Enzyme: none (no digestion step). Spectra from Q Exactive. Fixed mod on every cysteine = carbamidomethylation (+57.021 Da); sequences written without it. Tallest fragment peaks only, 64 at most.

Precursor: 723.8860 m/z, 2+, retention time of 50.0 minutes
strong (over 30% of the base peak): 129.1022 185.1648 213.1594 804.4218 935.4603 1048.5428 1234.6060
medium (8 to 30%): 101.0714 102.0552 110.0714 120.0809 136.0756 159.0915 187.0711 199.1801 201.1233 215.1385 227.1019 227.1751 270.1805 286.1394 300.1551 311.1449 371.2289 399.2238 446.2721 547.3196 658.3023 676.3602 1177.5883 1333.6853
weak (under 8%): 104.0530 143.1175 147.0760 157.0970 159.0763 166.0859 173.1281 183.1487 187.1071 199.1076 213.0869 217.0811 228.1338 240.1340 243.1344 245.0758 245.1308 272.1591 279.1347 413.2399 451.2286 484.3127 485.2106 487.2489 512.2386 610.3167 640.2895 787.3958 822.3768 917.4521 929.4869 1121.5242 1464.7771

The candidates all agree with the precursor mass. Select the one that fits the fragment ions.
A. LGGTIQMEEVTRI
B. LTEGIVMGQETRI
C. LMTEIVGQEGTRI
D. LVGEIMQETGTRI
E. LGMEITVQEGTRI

D
Matched b and y fragment ions: 3 for A, 3 for B, 3 for C, 12 for D and 2 for E.

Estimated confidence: 0.99
Assignments:
- 101.0714: imm Q
- 102.0552: imm E
- 104.0530: imm M
- 129.1022: int VG-28
- 157.0970: int VG
- 159.0763: int TG
- 185.1648: a2
- 187.0711: int GE
- 213.1594: b2
- 215.1385: int EI-28
- 243.1344: int EI
- 245.1308: int IM
- 270.1805: b3
- 286.1394: int VGE
- 300.1551: int GEI
- 371.2289: a4
- 399.2238: b4
- 446.2721: y4
- 547.3196: y5
- 676.3602: y6
- 787.3958: y7-17
- 804.4218: y7
- 917.4521: y8-18
- 935.4603: y8
- 1048.5428: y9
- 1177.5883: y10
- 1234.6060: y11
- 1333.6853: y12